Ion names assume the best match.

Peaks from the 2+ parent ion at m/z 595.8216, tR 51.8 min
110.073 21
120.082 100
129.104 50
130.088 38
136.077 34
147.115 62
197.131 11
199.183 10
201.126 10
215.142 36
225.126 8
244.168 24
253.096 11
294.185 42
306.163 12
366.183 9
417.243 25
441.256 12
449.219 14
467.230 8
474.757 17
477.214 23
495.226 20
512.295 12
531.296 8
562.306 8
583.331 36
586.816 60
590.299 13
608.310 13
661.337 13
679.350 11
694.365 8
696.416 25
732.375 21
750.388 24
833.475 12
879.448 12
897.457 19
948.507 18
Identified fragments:
* 110.073 = immonium H
* 120.082 = immonium F
* 129.104 = y1-H2O
* 130.088 = y1-NH3
* 147.115 = y1
* 215.142 = a2
* 225.126 = b2-H2O
* 253.096 = int. DH
* 294.185 = y2
* 366.183 = int. LDH
* 417.243 = y7++
* 441.256 = y3
* 467.230 = a4
* 474.757 = y8++
* 477.214 = b4-H2O
* 495.226 = b4
* 512.295 = y4
* 531.296 = y9++
* 583.331 = y5
* 586.816 = prec-H2O++
* 590.299 = b5-H2O
* 608.310 = b5
* 661.337 = b6-H2O
* 679.350 = b6
* 696.416 = y6
* 732.375 = b7-H2O
* 750.388 = b7
* 833.475 = y7
* 879.448 = b8-H2O
* 897.457 = b8
* 948.507 = y8
What it could be:
1. ELDHIAAFFK (confidence 99%)
PTMs: none
Chemical formula: C57H83N13O15
Calculated mass: 1189.6132 Da
Share of listed intensity explained: 86%
Bond coverage: 9 of 9
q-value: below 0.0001
From protein: Xylose isomerase (xylA, A0AB35FZT3)
Observed mass: 1189.629 Da
Order not shown by the fragments: none

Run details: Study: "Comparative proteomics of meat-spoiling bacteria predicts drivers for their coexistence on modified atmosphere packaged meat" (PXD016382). Sample conditions: material: bacterial cells; medium: meat simulation medium; time: exponential growth phase. Protease for the digest: trypsin. Instrument used: Q Exactive HF-X. Fragmentation used: HCD.